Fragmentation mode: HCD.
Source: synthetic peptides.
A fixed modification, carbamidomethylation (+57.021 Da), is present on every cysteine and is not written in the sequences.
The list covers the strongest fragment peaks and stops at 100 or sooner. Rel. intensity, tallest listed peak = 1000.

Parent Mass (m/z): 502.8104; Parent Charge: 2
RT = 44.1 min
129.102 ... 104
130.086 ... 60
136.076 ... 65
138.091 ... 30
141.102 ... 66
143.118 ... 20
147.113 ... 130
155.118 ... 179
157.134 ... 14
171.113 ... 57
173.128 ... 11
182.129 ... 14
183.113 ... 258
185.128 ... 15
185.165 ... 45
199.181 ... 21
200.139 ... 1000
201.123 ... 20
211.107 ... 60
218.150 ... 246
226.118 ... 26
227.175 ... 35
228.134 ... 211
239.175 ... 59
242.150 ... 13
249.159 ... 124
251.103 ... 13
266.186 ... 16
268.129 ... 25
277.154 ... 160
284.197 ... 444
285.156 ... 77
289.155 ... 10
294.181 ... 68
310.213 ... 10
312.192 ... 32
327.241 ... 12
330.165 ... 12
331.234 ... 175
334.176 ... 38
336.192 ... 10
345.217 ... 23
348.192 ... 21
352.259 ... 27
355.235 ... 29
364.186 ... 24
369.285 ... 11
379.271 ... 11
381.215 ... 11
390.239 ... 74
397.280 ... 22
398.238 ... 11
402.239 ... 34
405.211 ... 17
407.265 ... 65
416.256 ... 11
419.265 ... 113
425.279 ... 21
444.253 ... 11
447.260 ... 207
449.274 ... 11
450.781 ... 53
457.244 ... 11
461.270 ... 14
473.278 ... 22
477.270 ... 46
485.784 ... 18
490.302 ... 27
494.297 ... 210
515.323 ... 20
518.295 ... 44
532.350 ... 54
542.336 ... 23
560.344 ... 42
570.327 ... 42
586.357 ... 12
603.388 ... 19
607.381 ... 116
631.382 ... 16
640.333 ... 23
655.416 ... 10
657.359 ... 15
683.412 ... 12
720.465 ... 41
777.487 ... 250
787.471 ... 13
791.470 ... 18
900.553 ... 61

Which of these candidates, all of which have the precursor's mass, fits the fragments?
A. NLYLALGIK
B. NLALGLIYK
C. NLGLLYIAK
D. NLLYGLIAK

Option C, NLGLLYIAK. Compare the matched b and y ions: 3 for A, 3 for B, 11 for C and 6 for D.

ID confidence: secure, 99%
Explained peaks:
y1-H2O 129.102
y1-NH3 130.086
Imm-Y 136.076
internal-LG-CO 143.118
y1 147.113
internal-IA-CO 157.134
internal-LG 171.113
internal-IA 185.128
internal-LL-CO 199.181
a2 200.139
y2-NH3 201.123
b2-NH3 211.107
y2 218.150
internal-LL 227.175
b2 228.134
internal-LY-CO 249.159
b3-NH3 268.129
internal-LY 277.154
internal-LGL 284.197
b3 285.156
y3 331.234
internal-YIA 348.192
b4-NH3 381.215
internal-LLY 390.239
internal-LGLL 397.280
b4 398.238
internal-GLLY 447.260
y4-NH3 477.270
y4 494.297
y5 607.381
b6-NH3 657.359
y6 720.465
y7 777.487
b7 787.471